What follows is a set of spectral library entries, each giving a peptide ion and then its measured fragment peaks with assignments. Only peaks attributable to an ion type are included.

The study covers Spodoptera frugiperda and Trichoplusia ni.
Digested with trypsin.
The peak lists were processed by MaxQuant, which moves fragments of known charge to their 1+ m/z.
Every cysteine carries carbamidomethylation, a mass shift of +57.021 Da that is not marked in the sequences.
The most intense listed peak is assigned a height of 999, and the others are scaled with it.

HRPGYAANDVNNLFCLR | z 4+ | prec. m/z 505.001
110.0715 426 imm(H)
120.0809 999 imm(F)
136.0756 438 imm(Y)
158.0920 59 y1-NH3
175.1188 213 y1
187.1076 41 b3-H2O 2+
233.1645 166 int LF-CO
261.1580 58 int LF
294.1666 77 b2
373.2080 75 b3-H2O
474.2450 85 int RPGY
595.3013 129 y4
611.3013 49 b5
654.3449 35 a6
682.3395 102 b6
753.3759 74 b7
867.4212 50 b8
982.4469 220 b9
P(correct): 0.99